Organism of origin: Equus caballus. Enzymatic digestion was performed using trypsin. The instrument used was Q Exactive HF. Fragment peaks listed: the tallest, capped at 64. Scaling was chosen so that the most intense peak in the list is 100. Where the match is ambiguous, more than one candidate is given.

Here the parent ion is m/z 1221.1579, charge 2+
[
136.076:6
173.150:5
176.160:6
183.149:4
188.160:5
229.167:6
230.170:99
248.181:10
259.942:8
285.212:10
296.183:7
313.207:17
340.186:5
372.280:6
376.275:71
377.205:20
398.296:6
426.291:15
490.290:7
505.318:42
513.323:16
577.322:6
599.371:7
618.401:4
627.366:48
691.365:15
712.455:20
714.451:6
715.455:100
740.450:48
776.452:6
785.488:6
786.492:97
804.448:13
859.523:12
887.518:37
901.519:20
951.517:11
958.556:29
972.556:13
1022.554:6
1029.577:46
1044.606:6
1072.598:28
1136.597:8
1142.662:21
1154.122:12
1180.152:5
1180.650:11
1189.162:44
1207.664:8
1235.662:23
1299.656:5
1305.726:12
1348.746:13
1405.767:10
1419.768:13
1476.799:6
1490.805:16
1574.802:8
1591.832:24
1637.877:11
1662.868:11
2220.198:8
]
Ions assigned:
y1: 376.275
y2: 505.318
y3: 618.401
y4: 715.455
y5: 786.492
y6: 901.519
y7: 972.556
y8: 1029.577
y9: 1142.662
y10: 1305.726
y11: 1419.768
y12: 1490.805
y13: 1637.877
b1: 377.205
b2: 490.290
b3: 577.322
b4: 691.365
b5: 804.448
b6: 951.517
b7: 1022.554
b8: 1136.597
b9: 1299.656
b2-64: 426.291
b3-64: 513.323
b4-64: 627.366
b5-64: 740.450
b6-64: 887.518
b7-64: 958.556
b8-64: 1072.598
b9-64: 1235.662
b10-64: 1348.746
b11-64: 1405.767
b12-64: 1476.799
b13-64: 1591.832
b14-64: 1662.868
a5: 776.452
p-64^2: 1189.162
internal PIE: 340.186
imm(Y): 136.076
cleaved tag: 230.170
Best hit: (tmt)-M(ox)LSNLFANYLGADAPIEK(tmt), 99%
PTMs: a TMT 6/10/11-plex tag on the N-terminus, oxidation on M1 and a TMT 6/10/11-plex tag on K18
Chemical formula: C105[13C]8H179N23[15N]2O32S
Error: -2.7 ppm
Backbone bonds with an ion: 17 of 17
From protein: Myosin-7 (MYH7, Q8MJU9)
Location: 616-633
Organism: Equus caballus
Order not shown by the fragments: none